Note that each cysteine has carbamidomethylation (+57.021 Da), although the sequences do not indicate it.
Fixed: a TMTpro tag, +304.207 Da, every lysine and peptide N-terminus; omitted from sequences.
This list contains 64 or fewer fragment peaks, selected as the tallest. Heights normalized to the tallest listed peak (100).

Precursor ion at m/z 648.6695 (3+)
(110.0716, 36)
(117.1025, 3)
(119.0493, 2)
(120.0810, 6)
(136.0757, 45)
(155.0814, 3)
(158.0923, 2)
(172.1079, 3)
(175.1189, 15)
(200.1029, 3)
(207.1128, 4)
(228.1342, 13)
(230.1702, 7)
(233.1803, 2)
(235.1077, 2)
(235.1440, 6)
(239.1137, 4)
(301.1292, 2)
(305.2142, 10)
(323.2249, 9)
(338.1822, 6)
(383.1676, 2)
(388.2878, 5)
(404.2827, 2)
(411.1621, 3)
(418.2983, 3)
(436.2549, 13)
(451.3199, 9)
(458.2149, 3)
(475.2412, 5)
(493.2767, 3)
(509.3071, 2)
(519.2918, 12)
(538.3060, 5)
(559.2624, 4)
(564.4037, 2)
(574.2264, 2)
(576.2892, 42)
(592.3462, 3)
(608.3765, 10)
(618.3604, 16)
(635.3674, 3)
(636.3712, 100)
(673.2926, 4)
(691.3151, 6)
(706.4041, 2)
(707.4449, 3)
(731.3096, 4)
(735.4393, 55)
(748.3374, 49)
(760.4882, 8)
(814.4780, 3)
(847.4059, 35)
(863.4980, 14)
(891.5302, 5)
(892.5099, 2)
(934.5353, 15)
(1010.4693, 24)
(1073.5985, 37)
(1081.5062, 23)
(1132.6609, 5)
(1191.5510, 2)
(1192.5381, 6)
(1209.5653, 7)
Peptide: MTVVQAYVGDTHYR
ID confidence: near certain, 99%
Intensity explained: 81% | Species: Python bivittatus | Measured neutral mass: 1942.987 Da | Order taken from the database: T2-V3
Annotated peaks: immonium H 110.0716, immonium Y 136.0757, y1-17 158.0923, internal QA-28 172.1079, y1 175.1189, internal QA 200.1029, internal AY-28 207.1128, internal VQ 228.1342, internal AY 235.1077, internal TH 239.1137, internal HY 301.1292, intact tag 305.2142, y2 338.1822, internal GDTH 411.1621, b1 436.2549, y3-17 458.2149, y3 475.2412, a2 509.3071, b2-18 519.2918, y4-17 559.2624, y4 576.2892, a3 608.3765, b3-18 618.3604, b3 636.3712, y5 691.3151, a4 707.4449, y6-17 731.3096, b4 735.4393, y6 748.3374, y7 847.4059, b5 863.4980, b6 934.5353, y8 1010.4693, y9 1081.5062, y10-18 1191.5510, y10-17 1192.5381, y10 1209.5653

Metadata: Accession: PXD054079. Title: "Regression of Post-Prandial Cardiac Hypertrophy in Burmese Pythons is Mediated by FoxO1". Sampled organism(s): Python bivittatus. Recorded for this sample: material: heart ventricle tissue; mixed: pooled feeding timepoints (TMT multiplex). The peptides result from digestion with trypsin. The instrument was Q Exactive HF-X. Processing: isotope clusters collapsed and converted to charge 1; other peaks left as measured.